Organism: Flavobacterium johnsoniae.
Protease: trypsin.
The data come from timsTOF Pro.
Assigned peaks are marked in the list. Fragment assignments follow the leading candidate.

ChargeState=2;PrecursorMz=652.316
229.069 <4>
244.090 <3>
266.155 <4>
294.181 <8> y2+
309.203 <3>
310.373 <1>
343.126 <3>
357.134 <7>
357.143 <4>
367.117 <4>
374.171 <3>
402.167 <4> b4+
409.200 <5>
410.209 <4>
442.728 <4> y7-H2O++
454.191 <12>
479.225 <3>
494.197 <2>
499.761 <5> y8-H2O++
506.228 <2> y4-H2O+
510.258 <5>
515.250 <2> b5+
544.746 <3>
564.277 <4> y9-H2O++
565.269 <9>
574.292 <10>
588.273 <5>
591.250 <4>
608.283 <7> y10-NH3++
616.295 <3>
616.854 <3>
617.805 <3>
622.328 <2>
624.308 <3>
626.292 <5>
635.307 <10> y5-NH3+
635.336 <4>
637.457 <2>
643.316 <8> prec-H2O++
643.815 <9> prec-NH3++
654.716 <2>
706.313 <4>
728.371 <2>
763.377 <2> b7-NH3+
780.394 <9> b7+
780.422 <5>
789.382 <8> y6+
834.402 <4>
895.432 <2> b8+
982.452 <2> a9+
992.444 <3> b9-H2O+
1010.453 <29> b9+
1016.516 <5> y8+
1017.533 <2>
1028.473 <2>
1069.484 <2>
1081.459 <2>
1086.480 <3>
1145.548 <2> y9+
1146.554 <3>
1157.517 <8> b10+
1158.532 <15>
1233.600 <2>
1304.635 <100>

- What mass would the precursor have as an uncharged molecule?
  Using (m/z − 1.00728) × 2, the mass is 1302.617 Da.

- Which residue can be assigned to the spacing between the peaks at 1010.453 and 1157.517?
  Delta = 147.064; match: phenylalanine (F) (residue mass 147.068).

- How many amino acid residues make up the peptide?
  It contains 11 residues.

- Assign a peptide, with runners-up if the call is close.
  {"ASENLHKDDFK": 0.99}

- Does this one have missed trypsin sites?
  1 in total, after K7.

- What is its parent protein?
  Phosphoesterase (BKM63_09105, A0A1J7BWF8), residues 303 to 313 (other genes whose proteins hold it: 1).

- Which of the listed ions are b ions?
  b4, b5, b7, b8, b9 and b10.

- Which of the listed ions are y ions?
  y2, y6, y8 and y9.